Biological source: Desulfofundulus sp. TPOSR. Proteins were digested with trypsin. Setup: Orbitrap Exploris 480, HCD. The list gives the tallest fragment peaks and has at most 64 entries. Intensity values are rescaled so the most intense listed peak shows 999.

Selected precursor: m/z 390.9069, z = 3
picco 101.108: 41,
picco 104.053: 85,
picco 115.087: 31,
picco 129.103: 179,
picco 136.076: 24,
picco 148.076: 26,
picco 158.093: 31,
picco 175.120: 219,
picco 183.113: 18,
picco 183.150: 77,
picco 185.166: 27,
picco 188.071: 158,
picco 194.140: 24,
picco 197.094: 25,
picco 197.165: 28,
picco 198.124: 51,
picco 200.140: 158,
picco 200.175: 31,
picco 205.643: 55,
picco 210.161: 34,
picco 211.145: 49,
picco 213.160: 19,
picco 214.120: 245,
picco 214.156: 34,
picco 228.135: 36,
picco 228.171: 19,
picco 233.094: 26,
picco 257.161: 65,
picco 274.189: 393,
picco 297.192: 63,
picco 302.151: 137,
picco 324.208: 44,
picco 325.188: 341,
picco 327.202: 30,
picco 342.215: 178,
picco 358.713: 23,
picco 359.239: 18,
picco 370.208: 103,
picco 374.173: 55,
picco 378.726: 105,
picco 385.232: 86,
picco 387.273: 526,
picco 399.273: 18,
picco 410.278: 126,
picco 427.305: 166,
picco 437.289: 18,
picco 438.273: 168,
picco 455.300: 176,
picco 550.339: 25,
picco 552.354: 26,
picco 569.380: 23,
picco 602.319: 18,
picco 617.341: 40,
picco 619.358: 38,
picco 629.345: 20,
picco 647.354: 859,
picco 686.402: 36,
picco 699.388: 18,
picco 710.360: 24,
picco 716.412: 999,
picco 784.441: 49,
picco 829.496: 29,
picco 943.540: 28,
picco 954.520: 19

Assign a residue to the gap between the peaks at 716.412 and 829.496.
The peaks are 113.084 apart, matching leucine or isoleucine (L/I) with residue mass 113.084.

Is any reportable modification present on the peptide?
Yes, record dehydration on S6.

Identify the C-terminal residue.
R (arginine).

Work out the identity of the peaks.
- 101.108: a1
- 136.076: immonium Y
- 158.093: y1-NH3
- 175.120: y1
- 185.166: int LV-CO
- 194.140: y3++
- 200.140: int NI-CO
- 200.175: a2
- 210.161: b2-H2O
- 211.145: b2-NH3
- 213.160: int LV
- 214.120: int VN
- 228.135: int NI
- 228.171: b2
- 233.094: int S(-h2o)Y
- 257.161: y2-NH3
- 274.189: y2
- 324.208: b3-H2O
- 325.188: b3-NH3
- 327.202: int VNI
- 342.215: b3
- 358.713: y6++
- 385.232: precursor-NH3+++
- 387.273: y3
- 427.305: a4
- 437.289: b4-H2O
- 438.273: b4-NH3
- 455.300: b4
- 550.339: y4
- 552.354: b5
- 619.358: y5
- 699.388: y6-NH3
- 716.412: y6
- 784.441: b7
- 829.496: y7
- 943.540: y8

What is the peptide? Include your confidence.
KVNIPS(-h2o)YLVR, highly likely

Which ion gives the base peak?
m/z 716.412 represents y6, namely the last 6 residues (PSYLVR), charge 1+.

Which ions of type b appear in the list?
b2, b3, b4, b5 and b7.